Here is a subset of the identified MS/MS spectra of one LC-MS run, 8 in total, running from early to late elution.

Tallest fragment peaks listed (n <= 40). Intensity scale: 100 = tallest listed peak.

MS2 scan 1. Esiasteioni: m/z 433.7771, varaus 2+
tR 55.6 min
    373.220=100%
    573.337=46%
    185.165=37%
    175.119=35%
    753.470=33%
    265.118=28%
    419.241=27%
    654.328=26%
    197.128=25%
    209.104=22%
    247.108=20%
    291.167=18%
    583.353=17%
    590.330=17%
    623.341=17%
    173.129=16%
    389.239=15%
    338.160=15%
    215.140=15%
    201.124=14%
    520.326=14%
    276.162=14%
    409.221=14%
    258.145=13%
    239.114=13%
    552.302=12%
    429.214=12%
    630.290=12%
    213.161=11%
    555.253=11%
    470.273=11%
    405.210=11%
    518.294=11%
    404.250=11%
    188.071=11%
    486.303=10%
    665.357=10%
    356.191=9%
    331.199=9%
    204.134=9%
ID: IGLLHVSK (0.90)
From protein: Polyribonucleotide nucleotidyltransferase (pnp, O66593)
Annotated peaks: 470.273 = y4 | 583.353 = y5 | 753.470 = y7

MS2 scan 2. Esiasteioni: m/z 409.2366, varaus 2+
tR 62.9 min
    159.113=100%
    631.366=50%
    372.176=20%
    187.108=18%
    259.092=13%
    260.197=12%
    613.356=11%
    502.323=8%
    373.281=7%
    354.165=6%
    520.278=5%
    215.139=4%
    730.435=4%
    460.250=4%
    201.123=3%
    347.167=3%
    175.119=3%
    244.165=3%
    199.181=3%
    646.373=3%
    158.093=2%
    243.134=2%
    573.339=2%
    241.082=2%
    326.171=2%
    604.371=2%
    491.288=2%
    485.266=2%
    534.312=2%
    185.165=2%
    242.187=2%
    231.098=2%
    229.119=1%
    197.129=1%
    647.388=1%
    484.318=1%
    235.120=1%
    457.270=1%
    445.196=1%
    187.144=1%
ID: SVEELIK (0.90)
Annotated peaks: 159.113 = a2 | 187.108 = b2 | 201.123 = int VE-CO | 215.139 = int EL-CO | 229.119 = int VE | 231.098 = int EE-CO | 241.082 = int EE-H2O | 242.187 = y2-H2O | 243.134 = int EL | 259.092 = int EE | 260.197 = y2 | 354.165 = int EEL-H2O | 372.176 = int EEL | 373.281 = y3 | 445.196 = b4 | 484.318 = y4-H2O | 502.323 = y4 | 613.356 = y5-H2O | 631.366 = y5 | 730.435 = y6

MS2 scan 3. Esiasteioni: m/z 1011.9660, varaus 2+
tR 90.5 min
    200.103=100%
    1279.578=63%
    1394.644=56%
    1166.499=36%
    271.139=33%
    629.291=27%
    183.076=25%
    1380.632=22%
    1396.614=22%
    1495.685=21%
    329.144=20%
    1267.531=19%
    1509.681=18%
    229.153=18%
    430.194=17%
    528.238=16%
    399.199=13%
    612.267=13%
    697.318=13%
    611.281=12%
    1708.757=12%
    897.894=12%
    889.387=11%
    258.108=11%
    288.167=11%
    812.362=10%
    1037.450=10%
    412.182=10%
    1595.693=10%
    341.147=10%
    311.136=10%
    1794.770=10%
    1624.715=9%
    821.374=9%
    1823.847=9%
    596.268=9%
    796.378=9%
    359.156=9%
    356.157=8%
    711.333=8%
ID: AQAQETPQEEVTHSEELP (0.90)
From protein: DMSO reductase chain B (dmsB1, O67279)
Annotated peaks: 183.076 = b2-NH3 | 200.103 = b2 | 229.153 = y2 | 258.108 = int QE | 271.139 = b3 | 311.136 = int AQE-H2O | 329.144 = int AQE | 341.147 = int QET-H2O | 359.156 = int QET | 399.199 = b4 | 430.194 = int AQET | 528.238 = b5 | 611.281 = b6-H2O | 612.267 = b6-NH3 | 629.291 = b6 | 711.333 = y6 | 889.387 = b16-NH3(2+) | 897.894 = b16(2+) | 1279.578 = y11-H2O | 1394.644 = y12 | 1495.685 = y13 | 1624.715 = y14 | 1794.770 = b16 | 1823.847 = y16

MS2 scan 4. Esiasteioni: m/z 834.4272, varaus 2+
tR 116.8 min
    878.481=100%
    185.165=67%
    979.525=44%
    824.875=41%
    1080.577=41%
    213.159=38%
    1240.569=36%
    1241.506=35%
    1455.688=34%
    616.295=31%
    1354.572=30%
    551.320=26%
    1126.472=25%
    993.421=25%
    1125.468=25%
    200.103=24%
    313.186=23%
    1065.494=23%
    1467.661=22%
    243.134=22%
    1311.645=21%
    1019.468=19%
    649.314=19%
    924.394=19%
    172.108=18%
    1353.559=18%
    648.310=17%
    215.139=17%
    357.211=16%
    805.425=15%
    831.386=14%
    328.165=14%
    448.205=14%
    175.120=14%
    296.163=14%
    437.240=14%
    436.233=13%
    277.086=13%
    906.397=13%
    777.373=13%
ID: LVGSAC(cam)TTPMVSFAVK (0.90)
Annotated peaks: 185.165 = a2 | 213.159 = b2 | 357.211 = b4 | 551.320 = y5 | 878.481 = y8 | 979.525 = y9 | 1080.577 = y10 | 1311.645 = y12 | 1455.688 = y14
Probably co-isolated: QALLDMANC(cam)PDNFR [z=2] - 175.120 = y1 | 200.103 = b2 | 313.186 = b3 | 436.233 = y3 | 648.310 = y5 | 993.421 = y8

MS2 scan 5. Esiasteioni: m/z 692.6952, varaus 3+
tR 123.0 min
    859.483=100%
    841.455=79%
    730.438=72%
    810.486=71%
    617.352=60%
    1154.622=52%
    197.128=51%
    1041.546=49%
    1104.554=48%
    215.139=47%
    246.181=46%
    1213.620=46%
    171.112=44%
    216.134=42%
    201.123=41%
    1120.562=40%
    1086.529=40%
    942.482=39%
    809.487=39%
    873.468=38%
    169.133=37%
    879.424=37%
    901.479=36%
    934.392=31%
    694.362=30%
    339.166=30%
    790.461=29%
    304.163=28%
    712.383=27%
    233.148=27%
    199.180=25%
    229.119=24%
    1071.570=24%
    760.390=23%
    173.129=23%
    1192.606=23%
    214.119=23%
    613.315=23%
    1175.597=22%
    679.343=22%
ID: SKPVIM(ox)ASAAGGMEIEEIVK (0.90)
From protein: Succinate--CoA ligase [ADP-forming] subunit beta (sucC, O67546)
Annotated peaks: 216.134 = b2 | 246.181 = y2 | 617.352 = y5 | 730.438 = y6 | 841.455 = y7-H2O | 859.483 = y7 | 901.479 = b9 | 1104.554 = y10 | 1175.597 = y11

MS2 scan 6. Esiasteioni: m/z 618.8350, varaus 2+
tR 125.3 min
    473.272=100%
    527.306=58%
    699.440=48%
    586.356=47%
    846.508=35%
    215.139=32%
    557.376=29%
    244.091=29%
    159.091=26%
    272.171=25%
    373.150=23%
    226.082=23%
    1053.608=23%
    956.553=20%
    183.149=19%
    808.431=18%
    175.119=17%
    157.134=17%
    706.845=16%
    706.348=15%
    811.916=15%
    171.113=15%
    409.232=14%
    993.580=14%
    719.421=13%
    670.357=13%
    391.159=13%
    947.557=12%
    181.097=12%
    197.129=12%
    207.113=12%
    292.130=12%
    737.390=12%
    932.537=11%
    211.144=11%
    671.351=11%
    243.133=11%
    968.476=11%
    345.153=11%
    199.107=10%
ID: ENFFIIPTGAK (0.99)
From protein: AAA domain-containing protein (aq_1404, O67404)
Annotated peaks: 226.082 = b2-H2O | 244.091 = b2 | 373.150 = b3-H2O | 391.159 = b3 | 473.272 = y5 | 586.356 = y6 | 699.440 = y7 | 846.508 = y8 | 993.580 = y9

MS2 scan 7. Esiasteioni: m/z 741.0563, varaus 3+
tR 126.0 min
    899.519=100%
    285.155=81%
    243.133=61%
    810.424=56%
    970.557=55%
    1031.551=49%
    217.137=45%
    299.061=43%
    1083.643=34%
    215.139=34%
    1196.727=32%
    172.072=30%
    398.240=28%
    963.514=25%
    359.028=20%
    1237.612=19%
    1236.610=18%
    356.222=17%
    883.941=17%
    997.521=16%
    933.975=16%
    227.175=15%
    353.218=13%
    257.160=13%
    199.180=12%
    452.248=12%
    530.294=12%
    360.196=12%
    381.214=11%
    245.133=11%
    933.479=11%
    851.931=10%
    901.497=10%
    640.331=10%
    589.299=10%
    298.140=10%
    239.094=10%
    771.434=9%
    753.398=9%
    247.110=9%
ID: LEIVM(ox)PEAYKPYAGLGPAASK (0.90)
From protein: Uncharacterized protein aq_1259 (aq_1259, O67300)
Annotated peaks: 215.139 = a2 | 243.133 = b2 | 298.140 = int PEA | 356.222 = b3 | 360.196 = int IVM(ox) | 530.294 = y6 | 589.299 = int PEAYK | 771.434 = y9 | 810.424 = y16(2+) | 883.941 = y17(2+) | 933.479 = y18(2+) | 933.975 = y18(2+) iso1 | 1031.551 = y11
Probably co-isolated: NGILLAPATAEVALK [z=2] - 172.072 = b2 | 285.155 = b3 | 398.240 = b4 | 899.519 = y9 | 970.557 = y10 | 1083.643 = y11 | 1196.727 = y12

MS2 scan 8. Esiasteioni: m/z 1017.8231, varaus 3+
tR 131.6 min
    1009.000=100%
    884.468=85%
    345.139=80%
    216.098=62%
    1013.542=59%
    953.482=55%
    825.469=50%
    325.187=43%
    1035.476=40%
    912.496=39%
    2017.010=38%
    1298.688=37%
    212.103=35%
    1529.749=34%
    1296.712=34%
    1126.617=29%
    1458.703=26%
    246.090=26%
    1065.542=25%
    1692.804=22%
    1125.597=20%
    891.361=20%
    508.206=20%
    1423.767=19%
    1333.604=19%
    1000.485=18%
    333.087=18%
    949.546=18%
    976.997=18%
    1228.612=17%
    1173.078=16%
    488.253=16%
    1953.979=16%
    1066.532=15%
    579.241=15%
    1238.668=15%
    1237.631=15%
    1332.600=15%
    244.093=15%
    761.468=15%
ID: TNEYAQTNIPNIYAC(cam)GDITSPLM(ox)LAHK (0.99)
From protein: Dihydrolipoyl dehydrogenase (lpdA, O66945)
Annotated peaks: 212.103 = int PN | 216.098 = b2 | 244.093 = int NE | 325.187 = int NIP | 333.087 = int C(cam)GD | 345.139 = b3 | 488.253 = int PNIY | 508.206 = b4 | 579.241 = b5 | 761.468 = y7-CH4SO | 825.469 = y7 | 912.496 = y8 | 949.546 = y9-CH4SO | 976.997 = y18-CH4SO(2+) | 1000.485 = y18-NH3(2+) | 1009.000 = y18(2+) | 1013.542 = y9 | 1035.476 = b9 | 1065.542 = y19(2+) | 1126.617 = y10 | 1173.078 = y21(2+) | 1228.612 = y22-NH3(2+) | 1298.688 = y12 | 1458.703 = y13 | 1529.749 = y14 | 1692.804 = y15 | 2017.010 = y18

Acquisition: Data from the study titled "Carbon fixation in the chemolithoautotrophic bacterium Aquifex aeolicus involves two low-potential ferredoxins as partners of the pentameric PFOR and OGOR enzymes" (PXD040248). The biological material was derived from Aquifex aeolicus. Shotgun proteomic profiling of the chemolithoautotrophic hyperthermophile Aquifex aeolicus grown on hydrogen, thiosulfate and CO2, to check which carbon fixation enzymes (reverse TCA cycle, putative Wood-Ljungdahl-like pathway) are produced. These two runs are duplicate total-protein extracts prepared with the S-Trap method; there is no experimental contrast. Recorded for this sample: strain: VF5; material: cells; medium: SME mineral medium with thiosulfate under H2/CO2; time: late exponential phase; extract: total protein extract (5% SDS), S-Trap digestion. The proteins were cleaved with trypsin. Spectra were recorded on Q Exactive using HCD fragmentation.